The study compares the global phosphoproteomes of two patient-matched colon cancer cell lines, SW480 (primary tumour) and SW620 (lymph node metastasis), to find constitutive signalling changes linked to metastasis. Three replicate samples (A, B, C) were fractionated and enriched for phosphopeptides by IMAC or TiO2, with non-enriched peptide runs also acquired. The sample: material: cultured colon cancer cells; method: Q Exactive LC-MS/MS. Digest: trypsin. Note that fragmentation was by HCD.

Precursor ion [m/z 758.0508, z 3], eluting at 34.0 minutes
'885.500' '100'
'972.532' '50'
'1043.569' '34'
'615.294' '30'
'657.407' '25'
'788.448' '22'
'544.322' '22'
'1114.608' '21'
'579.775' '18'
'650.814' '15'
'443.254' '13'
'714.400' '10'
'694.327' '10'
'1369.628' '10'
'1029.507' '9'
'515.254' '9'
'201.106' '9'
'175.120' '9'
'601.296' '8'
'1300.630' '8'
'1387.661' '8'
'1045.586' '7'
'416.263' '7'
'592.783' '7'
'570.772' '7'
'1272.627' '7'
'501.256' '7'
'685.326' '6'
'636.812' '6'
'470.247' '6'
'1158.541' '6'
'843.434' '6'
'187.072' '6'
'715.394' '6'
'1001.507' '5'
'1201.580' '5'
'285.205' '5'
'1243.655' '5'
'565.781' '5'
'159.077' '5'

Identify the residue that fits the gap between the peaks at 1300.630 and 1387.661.
The match is serine (S): gap 87.031, residue mass 87.032.

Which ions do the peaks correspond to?
| m/z | ion |
|---|---|
| 159.077 | internal AS |
| 175.120 | y1 |
| 187.072 | internal EG |
| 285.205 | b2 |
| 416.263 | y3 |
| 443.254 | y7^2 |
| 470.247 | internal PMLQ |
| 515.254 | b9^2 |
| 544.322 | y4 |
| 570.772 | b10-H2O^2 |
| 579.775 | b10^2 |
| 615.294 | b11^2 |
| 650.814 | b12^2 |
| 657.407 | y5 |
| 685.326 | b13-H2O^2 |
| 694.327 | b13^2 |
| 788.448 | y6 |
| 843.434 | b7 |
| 885.500 | y7 |
| 972.532 | y8 |
| 1001.507 | a9 |
| 1029.507 | b9 |
| 1043.569 | y9 |
| 1114.608 | y10 |
| 1158.541 | b10 |
| 1243.655 | y11 |
| 1272.627 | a12 |
| 1300.630 | b12 |
| 1369.628 | b13-H2O |
| 1387.661 | b13 |

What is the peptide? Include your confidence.
RKGKEDEGEEAASPMLQIQR
Confidence: near certain

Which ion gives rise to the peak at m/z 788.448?
Identity of m/z 788.448: y6 - the last 6 residues (MLQIQR), charge 1+.